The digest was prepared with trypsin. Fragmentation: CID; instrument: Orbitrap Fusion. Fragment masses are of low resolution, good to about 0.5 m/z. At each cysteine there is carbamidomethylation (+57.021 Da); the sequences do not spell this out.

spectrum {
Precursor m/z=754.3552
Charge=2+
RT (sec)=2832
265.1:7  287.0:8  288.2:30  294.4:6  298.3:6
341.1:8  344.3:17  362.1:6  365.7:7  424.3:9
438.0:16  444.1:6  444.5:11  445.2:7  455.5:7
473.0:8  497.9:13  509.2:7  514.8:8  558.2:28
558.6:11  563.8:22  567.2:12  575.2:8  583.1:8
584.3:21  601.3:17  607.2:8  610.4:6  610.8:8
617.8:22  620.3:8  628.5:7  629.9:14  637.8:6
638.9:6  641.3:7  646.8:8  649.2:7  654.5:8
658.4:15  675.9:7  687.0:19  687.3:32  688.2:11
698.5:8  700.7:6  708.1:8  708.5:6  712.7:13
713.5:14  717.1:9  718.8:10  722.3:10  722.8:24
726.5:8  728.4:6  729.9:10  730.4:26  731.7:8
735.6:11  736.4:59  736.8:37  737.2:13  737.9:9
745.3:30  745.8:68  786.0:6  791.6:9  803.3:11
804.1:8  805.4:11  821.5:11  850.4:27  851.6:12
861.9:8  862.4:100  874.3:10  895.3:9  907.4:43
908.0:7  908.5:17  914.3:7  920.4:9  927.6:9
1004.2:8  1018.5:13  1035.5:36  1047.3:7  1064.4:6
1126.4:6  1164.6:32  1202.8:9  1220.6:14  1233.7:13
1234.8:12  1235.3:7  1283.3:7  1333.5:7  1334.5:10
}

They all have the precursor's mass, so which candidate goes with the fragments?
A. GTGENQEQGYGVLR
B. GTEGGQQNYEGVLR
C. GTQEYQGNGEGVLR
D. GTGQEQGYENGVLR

Option D.

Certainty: almost certain
Peak labels:
mz,ion
288.2,y2
344.3,b4
558.2,y5
584.3,b6-NH3
601.3,b6
641.3,b7-NH3
658.4,b7
687.3,y6
688.2,y6 13C
745.8,p-H2O^2
803.3,b8-H2O
850.4,y7
851.6,y7 13C
907.4,y8
1035.5,y9
1047.3,b10-NH3
1064.4,b10
1164.6,y10
1220.6,b12
1333.5,b13